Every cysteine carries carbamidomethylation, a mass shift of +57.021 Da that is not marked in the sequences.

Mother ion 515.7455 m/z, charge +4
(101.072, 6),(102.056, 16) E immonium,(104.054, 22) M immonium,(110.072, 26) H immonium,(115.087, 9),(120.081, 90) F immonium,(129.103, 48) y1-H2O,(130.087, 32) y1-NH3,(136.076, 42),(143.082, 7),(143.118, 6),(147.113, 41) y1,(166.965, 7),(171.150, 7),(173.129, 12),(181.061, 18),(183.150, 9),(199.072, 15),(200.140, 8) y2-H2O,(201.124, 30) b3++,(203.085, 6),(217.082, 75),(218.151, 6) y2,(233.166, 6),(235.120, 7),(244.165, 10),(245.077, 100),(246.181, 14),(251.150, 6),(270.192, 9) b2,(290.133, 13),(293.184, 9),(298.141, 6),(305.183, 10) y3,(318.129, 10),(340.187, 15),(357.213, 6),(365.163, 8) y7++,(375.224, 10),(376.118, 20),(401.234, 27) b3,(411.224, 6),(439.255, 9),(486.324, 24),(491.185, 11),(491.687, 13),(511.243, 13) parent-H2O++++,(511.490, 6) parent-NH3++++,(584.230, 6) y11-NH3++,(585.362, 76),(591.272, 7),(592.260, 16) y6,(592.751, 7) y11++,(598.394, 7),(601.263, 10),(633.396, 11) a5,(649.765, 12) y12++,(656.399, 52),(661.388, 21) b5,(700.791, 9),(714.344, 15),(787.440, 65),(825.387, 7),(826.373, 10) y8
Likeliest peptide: RIMLFTNEDNPHGN(+0.98)DSAK
Estimated probability: 0.85
Could also be: RIMLFTN(+0.98)EDNPHGNDSAK 0.10; RIMLFTNEDN(+0.98)PHGNDSAK 0.05
Calculated monoisotopic mass: 2058.9429 Da; Error: +4.8 ppm; Bond coverage: 11 of 17; Protein match: X-ray repair cross-complementing protein 6 (XRCC6, P12956); Residues: 165-182; Protein's organism: Homo sapiens; Order taken from the database: R1-I2, L4-F5, E8-N10, G13-D15

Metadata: The sample was obtained from Homo sapiens. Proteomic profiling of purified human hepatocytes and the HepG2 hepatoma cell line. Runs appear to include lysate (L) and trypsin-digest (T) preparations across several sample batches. Proteins analysed by LC-MS/MS on a Q Exactive. Recorded for this sample: method: Q Exactive, LC-MS/MS. The enzyme used for digestion was trypsin. Peptides were fragmented with HCD.